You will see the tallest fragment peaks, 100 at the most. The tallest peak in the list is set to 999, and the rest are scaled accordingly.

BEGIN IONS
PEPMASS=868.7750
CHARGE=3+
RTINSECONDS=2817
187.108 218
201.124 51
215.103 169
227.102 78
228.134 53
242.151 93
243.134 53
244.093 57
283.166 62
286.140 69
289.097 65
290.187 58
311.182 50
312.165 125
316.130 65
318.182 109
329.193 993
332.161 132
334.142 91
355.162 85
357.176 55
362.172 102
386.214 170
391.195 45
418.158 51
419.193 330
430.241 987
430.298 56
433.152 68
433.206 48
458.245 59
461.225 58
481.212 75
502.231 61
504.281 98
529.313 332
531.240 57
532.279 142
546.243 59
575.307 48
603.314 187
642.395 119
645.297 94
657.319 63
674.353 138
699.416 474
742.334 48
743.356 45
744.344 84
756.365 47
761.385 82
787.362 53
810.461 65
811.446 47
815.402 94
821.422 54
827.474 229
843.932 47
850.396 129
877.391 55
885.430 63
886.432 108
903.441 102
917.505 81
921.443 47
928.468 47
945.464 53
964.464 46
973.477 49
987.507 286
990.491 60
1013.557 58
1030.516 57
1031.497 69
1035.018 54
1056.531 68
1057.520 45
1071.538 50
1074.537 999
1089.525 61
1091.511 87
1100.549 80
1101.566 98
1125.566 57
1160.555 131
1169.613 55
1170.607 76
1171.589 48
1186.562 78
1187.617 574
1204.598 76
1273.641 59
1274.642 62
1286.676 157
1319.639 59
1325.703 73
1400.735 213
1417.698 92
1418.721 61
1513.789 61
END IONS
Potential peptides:
1) DVFGLAASSDQLNVISC[+57.0215]QGLVTPGR (99%)
Calculated monoisotopic mass: 2603.3014 Da
Mass error: +0.7 ppm
Backbone bonds with an ion: 18 of 24
Neutral mass: 2603.303 Da
Stretches of unproven order: D1-V2, S9-Q11, N13-V14, P23-R25
Marked peaks: 187.108 a2, 201.124 internal IS, 215.103 b2, 228.134 internal LN, 242.151 internal QL, 244.093 internal DQ, 289.097 internal C[+57.0215]Q, 311.182 y3-H2O, 312.165 y3-NH3, 318.182 internal FGL, 329.193 y3, 357.176 internal DQL, 362.172 b3, 418.158 internal SSDQ, 419.193 b4, 430.241 y4, 433.152 internal SC[+57.0215]QG, 504.281 a5, 529.313 y5, 532.279 b5, 603.314 b6, 642.395 y6, 674.353 b7, 699.416 y7, 761.385 b8, 827.474 y8, 987.507 y9, 1056.531 y10-H2O, 1057.520 y10-NH3, 1074.537 y10, 1091.511 b11, 1169.613 y11-H2O, 1170.607 y11-H2O iso1, 1187.617 y11, 1204.598 b12, 1400.735 y13, 1417.698 b14

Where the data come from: Species: Sus scrofa domesticus. Recorded for this sample: material: decellularized heart extracellular matrix hydrogel. The digesting enzyme was trypsin. Instrument: Q Exactive HF, HCD.